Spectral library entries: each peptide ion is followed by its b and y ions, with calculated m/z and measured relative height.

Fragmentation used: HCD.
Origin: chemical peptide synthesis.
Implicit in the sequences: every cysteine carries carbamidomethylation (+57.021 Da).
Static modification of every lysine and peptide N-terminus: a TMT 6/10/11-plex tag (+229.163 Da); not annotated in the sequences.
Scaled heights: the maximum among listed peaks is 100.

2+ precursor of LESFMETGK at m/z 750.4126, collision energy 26
343.2543[73] "b(1)",
376.2757[20] "y(1)",
433.2972[44] "y(2)",
472.2969[100] "b(2)",
534.3448[76] "y(3)",
559.3289[43] "b(3)",
663.3875[49] "y(4)",
706.3973[53] "b(4)",
794.4280[54] "y(5)",
837.4378[40] "b(5)",
941.4964[33] "y(6)",
966.4804[64] "b(6)",
1028.5284[84] "y(7)",
1067.5281[25] "b(7)",
1124.5496[13] "b(8)",
1157.5710[73] "y(8)"

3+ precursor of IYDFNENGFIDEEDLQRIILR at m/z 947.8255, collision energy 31
175.1190[45] "y(1)",
288.2030[7] "y(2)",
343.2543[46] "b(1)",
399.7690[3] "y(6)²⁺",
401.2871[6] "y(3)",
456.3111[100] "y(7)²⁺",
506.3176[15] "b(2)",
513.8246[26] "y(8)²⁺",
514.3712[4] "y(4)",
578.3458[24] "y(9)²⁺",
621.3445[70] "b(3)",
642.8671[100] "y(10)²⁺",
700.3806[10] "y(11)²⁺",
756.9227[6] "y(12)²⁺",
768.4130[12] "b(4)",
830.4568[3] "y(13)²⁺",
858.9676[9] "y(14)²⁺",
882.4559[17] "b(5)",
911.6149[9] "y(7)",
915.9891[28] "y(15)²⁺",
980.5104[5] "y(16)²⁺",
1011.4985[22] "b(6)",
1026.6418[3] "y(8)",
1037.5319[9] "y(17)²⁺",
1111.0660[83] "y(18)²⁺",
1125.5414[10] "b(7)",
1155.6844[2] "y(9)",
1164.5527[11] "b(17)²⁺",
1168.5795[20] "y(19)²⁺",
1182.5629[17] "b(8)",
1221.0947[8] "b(18)²⁺",
1250.1112[51] "y(20)²⁺",
1277.6368[16] "b(19)²⁺",
1284.7271[8] "y(10)",
1329.6312[12] "b(9)",
1334.1788[29] "b(20)²⁺",
1442.7153[6] "b(10)",
1557.7423[25] "b(11)",
1686.7849[5] "b(12)",
1815.8275[2] "b(13)",
1930.8544[7] "b(14)"

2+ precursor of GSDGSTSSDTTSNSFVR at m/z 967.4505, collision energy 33
175.1190[28] "y(1)",
274.1874[4] "y(2)",
287.1917[11] "b(1)",
374.2237[8] "b(2)",
421.2558[4] "y(3)",
489.2506[100] "b(3)",
508.2878[6] "y(4)",
546.2721[7] "b(4)",
622.3307[4] "y(5)",
633.3041[11] "b(5)",
709.3628[5] "y(6)",
734.3518[10] "b(6)",
810.4105[5] "y(7)",
821.3839[7] "b(7)",
908.4159[5] "b(8)",
911.4581[59] "y(8)",
1023.4428[42] "b(9)",
1026.4851[4] "y(9)",
1113.5171[4] "y(10)",
1124.4905[6] "b(10)",
1200.5491[6] "y(11)",
1225.5382[5] "b(11)",
1301.5968[6] "y(12)",
1312.5702[2] "b(12)",
1388.6288[3] "y(13)",
1426.6132[3] "b(13)",
1445.6503[36] "y(14)",
1513.6451[2] "b(14)",
1560.6772[2] "y(15)",
1647.7092[2] "y(16)",
1660.7136[2] "b(15)",
1759.7820[3] "b(16)"

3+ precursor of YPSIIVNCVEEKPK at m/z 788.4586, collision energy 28
376.2757[11] "y(1)",
393.2336[100] "b(1)",
415.7968[29] "y(3)²⁺",
473.3285[69] "y(2)",
480.3181[26] "y(4)²⁺",
544.8394[11] "y(5)²⁺",
577.3184[3] "b(3)",
594.3737[9] "y(6)²⁺",
674.3890[11] "y(7)²⁺",
690.4024[20] "b(4)",
731.4104[14] "y(8)²⁺",
780.9446[20] "y(9)²⁺",
803.4865[20] "b(5)",
830.5864[9] "y(3)",
837.4866[17] "y(10)²⁺",
894.0287[3] "y(11)²⁺",
902.5549[11] "b(6)",
937.5447[3] "y(12)²⁺",
946.0236[46] "b(12)²⁺",
959.6290[6] "y(4)",
986.0711[97] "y(13)²⁺",
1016.5978[6] "b(7)",
1088.6716[11] "y(5)",
1404.7395[3] "b(10)",
1533.7821[3] "b(11)"

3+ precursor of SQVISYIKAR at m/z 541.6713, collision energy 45
175.1190[63] "y(1)",
246.1561[10] "y(2)",
302.2106[2] "y(3)²⁺",
317.2022[21] "b(1)",
358.7527[3] "y(4)²⁺",
440.2843[3] "y(5)²⁺",
445.2608[100] "b(2)",
483.8003[3] "y(6)²⁺",
540.3423[8] "y(7)²⁺",
544.3292[72] "b(3)",
589.8766[4] "y(8)²⁺",
603.4139[6] "y(3)",
653.9059[4] "y(9)²⁺",
657.4133[25] "b(4)",
689.4290[6] "b(8)²⁺",
716.4980[9] "y(4)",
744.4453[23] "b(5)",
879.5613[10] "y(5)",
907.5087[10] "b(6)",
966.5934[26] "y(6)",
1020.5927[4] "b(7)",
1079.6775[20] "y(7)",
1178.7458[7] "y(8)"

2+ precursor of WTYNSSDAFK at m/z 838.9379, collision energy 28
376.2757[45] "y(1)",
416.2495[66] "b(1)",
517.2972[34] "b(2)",
523.3442[19] "y(2)",
594.3813[100] "y(3)",
680.3605[18] "b(3)",
709.4082[10] "y(4)",
794.4034[18] "b(4)",
796.4402[13] "y(5)",
881.4355[8] "b(5)",
883.4723[17] "y(6)",
968.4675[4] "b(6)",
997.5152[15] "y(7)",
1083.4945[44] "b(7)",
1154.5316[9] "b(8)",
1160.5785[15] "y(8)",
1261.6262[26] "y(9)",
1301.6000[8] "b(9)"

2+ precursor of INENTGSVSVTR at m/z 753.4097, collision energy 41
175.1190[100] "y(1)",
276.1666[19] "y(2)",
343.2543[55] "b(1)",
375.2350[8] "y(3)",
457.2972[37] "b(2)",
462.2671[16] "y(4)",
561.3355[10] "y(5)",
586.3398[36] "b(3)",
648.3675[6] "y(6)",
700.3827[40] "b(4)",
705.3890[27] "y(7)",
801.4304[18] "b(5)",
806.4366[21] "y(8)",
858.4518[28] "b(6)",
920.4796[35] "y(9)",
945.4839[49] "b(7)",
1044.5522[14] "b(8)",
1049.5222[15] "y(10)",
1131.5844[18] "b(9)",
1163.5651[49] "y(11)",
1230.6527[3] "b(10)"

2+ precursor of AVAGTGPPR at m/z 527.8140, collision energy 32
175.1190[21] "y(1)",
272.1717[2] "y(2)",
301.2073[27] "b(1)",
369.2245[7] "y(3)",
400.2757[17] "b(2)",
426.2459[6] "y(4)",
471.3128[10] "b(3)",
584.3151[13] "y(6)",
629.3820[23] "b(5)",
655.3522[30] "y(7)",
686.4034[100] "b(6)",
754.4206[40] "y(8)",
783.4562[7] "b(7)"

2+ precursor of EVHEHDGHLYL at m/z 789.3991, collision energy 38
295.1652[4] "y(2)",
359.2128[42] "b(1)",
431.2245[20] "b(5)²⁺",
458.2812[40] "b(2)",
488.7379[79] "b(6)²⁺",
517.2487[87] "b(7)²⁺",
545.3082[2] "y(4)",
585.7781[100] "b(8)²⁺",
595.3401[51] "b(3)",
602.3297[1] "y(5)",
642.3201[15] "b(9)²⁺",
723.8518[4] "b(10)²⁺",
724.3827[71] "b(4)",
854.4155[3] "y(7)",
861.4417[19] "b(5)",
976.4686[28] "b(6)",
1033.4900[29] "b(7)",
1120.5171[1] "y(9)",
1170.5490[2] "b(8)"

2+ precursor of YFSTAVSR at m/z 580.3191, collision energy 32
175.1190[71] "y(1)",
262.1510[10] "y(2)",
361.2194[6] "y(3)",
393.2336[34] "b(1)",
432.2565[3] "y(4)",
533.3042[8] "y(5)",
540.3019[17] "b(2)",
620.3362[23] "y(6)",
627.3340[12] "b(3)",
728.3817[37] "b(4)",
767.4046[62] "y(7)",
799.4188[100] "b(5)",
898.4872[46] "b(6)",
985.5192[37] "b(7)"